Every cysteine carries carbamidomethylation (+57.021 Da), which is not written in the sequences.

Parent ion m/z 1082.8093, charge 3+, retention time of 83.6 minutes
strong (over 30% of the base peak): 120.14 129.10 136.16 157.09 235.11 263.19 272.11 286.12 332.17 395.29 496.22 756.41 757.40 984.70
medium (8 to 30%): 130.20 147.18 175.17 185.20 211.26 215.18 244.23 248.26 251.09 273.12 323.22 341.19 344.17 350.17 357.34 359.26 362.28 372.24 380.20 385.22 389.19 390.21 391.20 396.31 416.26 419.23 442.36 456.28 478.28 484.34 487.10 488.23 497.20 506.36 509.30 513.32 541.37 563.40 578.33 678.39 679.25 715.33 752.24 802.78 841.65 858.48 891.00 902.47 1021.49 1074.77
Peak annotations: y1 +K = 147.18, y2 +T = 248.26, y3 +F = 395.29, y4 +T = 496.22, y6 +PY = 756.41, b2 +GV = 157.09, b3 +D = 272.11, b4 +F = 419.23, b5 +S = 506.36, b5-H2O = 488.23, a3 = 244.23, a4 = 391.20, a2 or y1-H2O = 129.10, y4-H2O or a5 = 478.28, imm. F = 120.14, imm. Y = 136.16
Top hit: GVDFSYVDGNEYVFM(ox)DKEDYTPYTFTK (0.90)
Modifications: oxidation on M15 | Chemical formula: C149H204N30O50S | Error: -0.1 ppm | Intensity explained: 39% | Bonds covered: 9 of 26

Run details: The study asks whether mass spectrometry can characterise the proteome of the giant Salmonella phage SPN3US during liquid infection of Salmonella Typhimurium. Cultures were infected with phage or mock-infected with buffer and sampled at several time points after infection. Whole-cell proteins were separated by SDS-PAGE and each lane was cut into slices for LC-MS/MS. The sample: organism: Salmonella enterica serovar Typhimurium; material: cells; medium: M9CA medium with glucose. The protease used was trypsin. The spectra were recorded on Orbitrap Fusion Lumos. Fragment m/z values are accurate only to about 0.5.